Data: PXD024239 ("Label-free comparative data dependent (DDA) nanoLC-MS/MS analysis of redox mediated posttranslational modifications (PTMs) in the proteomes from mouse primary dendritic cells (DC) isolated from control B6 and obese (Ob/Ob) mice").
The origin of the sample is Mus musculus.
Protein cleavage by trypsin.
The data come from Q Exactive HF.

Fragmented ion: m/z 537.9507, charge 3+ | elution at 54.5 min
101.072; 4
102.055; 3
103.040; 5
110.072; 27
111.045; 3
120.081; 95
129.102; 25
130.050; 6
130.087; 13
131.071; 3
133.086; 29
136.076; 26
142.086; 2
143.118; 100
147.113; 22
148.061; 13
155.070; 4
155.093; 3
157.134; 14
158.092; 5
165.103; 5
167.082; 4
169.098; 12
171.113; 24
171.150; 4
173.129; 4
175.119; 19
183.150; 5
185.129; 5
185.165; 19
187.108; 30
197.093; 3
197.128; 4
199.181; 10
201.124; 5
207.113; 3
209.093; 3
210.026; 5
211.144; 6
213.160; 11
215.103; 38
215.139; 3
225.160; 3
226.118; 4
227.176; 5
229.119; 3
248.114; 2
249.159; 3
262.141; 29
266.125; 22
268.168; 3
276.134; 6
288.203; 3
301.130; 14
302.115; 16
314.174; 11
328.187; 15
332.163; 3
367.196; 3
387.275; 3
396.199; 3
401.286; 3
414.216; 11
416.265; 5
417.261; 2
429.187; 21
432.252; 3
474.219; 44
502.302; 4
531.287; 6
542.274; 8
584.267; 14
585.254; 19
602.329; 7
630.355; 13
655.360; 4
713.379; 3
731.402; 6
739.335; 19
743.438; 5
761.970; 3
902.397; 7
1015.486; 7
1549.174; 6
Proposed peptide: GLVDVILYHQPDDK
How sure: 99%
PTMs: none; Calculated monoisotopic mass: 1610.8304 Da; Share of listed intensity explained: 44%; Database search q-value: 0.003; Taxon: Mus musculus; Neutral mass: 1610.830 Da; Residues the ladder does not order: G1-L2, V3-I6, H9-Q10, P11-D12
Labelled peaks:
  101.072 Q immonium
  110.072 H immonium
  129.102 y1-18
  130.087 y1-17
  136.076 Y immonium
  143.118 a2
  147.113 y1
  171.113 b2
  262.141 y2
  328.187 LVD internal
  367.196 b4-18
  414.216 LYH internal
  429.187 YHQ internal
  474.219 y4
  542.274 LYHQ internal
  584.267 y5-18
  585.254 y5-17
  739.335 y6
  902.397 y7
  1015.486 y8